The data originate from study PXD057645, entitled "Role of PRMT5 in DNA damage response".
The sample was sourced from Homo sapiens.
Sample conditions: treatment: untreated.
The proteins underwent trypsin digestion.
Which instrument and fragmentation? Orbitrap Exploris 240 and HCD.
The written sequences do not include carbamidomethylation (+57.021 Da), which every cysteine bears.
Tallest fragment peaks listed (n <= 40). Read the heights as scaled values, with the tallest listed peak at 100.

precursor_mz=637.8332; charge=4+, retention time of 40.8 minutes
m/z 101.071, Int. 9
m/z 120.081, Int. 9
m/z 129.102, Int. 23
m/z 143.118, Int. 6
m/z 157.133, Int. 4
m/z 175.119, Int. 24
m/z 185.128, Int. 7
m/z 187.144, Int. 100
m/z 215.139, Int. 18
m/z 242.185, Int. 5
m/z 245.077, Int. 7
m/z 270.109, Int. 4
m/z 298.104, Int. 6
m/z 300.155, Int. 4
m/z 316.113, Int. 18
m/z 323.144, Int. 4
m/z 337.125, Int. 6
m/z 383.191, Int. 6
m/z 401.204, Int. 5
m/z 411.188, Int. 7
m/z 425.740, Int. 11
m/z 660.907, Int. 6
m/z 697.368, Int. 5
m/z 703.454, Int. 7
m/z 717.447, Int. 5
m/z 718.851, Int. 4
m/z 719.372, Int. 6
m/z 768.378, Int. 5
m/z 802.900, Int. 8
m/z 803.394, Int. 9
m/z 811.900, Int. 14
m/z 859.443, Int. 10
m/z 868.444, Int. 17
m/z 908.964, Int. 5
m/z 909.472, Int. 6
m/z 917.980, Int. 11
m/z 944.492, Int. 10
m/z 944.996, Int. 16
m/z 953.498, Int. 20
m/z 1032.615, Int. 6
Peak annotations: y1 +R = 175.119, y6(2+) = 425.740, y12(2+) = 718.851, y13(2+) +V = 768.378, y14(2+) +S = 811.900, y15(2+) +L = 868.444, y16(2+) +V = 917.980, y17(2+) +A = 953.498, y19(3+) +AI = 697.368, b2 +TI = 215.139, y14-18(2+) = 802.900, y14-17(2+) = 803.394, y15-18(2+) = 859.443, y16-18(2+) = 908.964, y16-17(2+) = 909.472, y17-18(2+) = 944.492, a2 = 187.144, internal AI-28 = 157.133, internal AI = 185.128, internal ED = 245.077, internal EDA-18 = 298.104, internal DAI = 300.155, internal EDA = 316.113, y17-18(2+)+i = 944.996
Top candidate: TIEDAIAVLSVAEEAADRHPERR (strong, 90%)
Formula: C107H178N34O38
Monoisotopic mass: 2547.3041 Da
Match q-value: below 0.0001
From protein: Coiled-coil domain-containing protein 124 (CCDC124, Q96CT7)
Protein's organism: Homo sapiens